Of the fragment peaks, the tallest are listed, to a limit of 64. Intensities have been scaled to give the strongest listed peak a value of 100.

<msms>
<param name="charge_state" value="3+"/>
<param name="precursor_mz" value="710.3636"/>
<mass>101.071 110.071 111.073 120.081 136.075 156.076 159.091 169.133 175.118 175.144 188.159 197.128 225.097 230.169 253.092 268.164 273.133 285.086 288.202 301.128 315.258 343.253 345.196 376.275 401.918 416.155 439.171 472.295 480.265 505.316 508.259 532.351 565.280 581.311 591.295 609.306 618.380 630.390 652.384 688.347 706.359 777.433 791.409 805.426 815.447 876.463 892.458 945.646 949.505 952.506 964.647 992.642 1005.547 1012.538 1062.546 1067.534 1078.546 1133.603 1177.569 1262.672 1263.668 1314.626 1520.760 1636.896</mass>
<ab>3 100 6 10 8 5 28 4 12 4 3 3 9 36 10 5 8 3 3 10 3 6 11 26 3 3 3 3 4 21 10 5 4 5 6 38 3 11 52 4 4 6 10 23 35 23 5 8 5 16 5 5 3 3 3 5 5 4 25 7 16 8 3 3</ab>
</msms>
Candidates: {"[TMT6plex]-DYTPVAWDHYFEK[TMT6plex]": 0.99}
Mods: a TMT 6/10/11-plex tag on the N-terminus and a TMT 6/10/11-plex tag on K13
Chemical formula: C96[13C]8H143N19[15N]2O27
Monoisotopic mass: 2128.0671 Da
Mass error: +0.9 ppm
Explained intensity: 79%
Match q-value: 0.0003
Protein: Protein phosphatase methylesterase 1 (NEMVEDRAFT_v1g185277, A7S3L3)
Species: Nematostella vectensis
Peaks accounted for: {"110.071": "imm. H", "652.384": "y3", "609.306": "b3", "230.169": "whole tag", "815.447": "y4", "159.091": "imm. W", "376.275": "y1", "1177.569": "b8", "876.463": "b6", "805.426": "b5", "505.316": "y2", "952.506": "y5", "345.196": "b1", "508.259": "b2", "120.081": "imm. F", "301.128": "internal HY", "253.092": "internal DH", "225.097": "internal DH-28", "1314.626": "b9", "136.075": "imm. Y", "273.133": "internal HY-28", "777.433": "a5", "111.073": "imm. H iso1", "591.295": "b3-18", "581.311": "a3", "1067.534": "y6", "268.164": "internal PVA", "169.133": "internal PV-28", "688.347": "b4-18", "706.359": "b4", "480.265": "a2", "1062.546": "b7", "439.171": "internal WDH", "197.128": "internal PV", "1520.760": "y10", "416.155": "internal DHY"}

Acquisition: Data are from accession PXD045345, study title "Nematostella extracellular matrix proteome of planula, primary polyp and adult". The sample originates from Nematostella vectensis. Proteins were proteolysed with trypsin. Spectrometer: Q Exactive.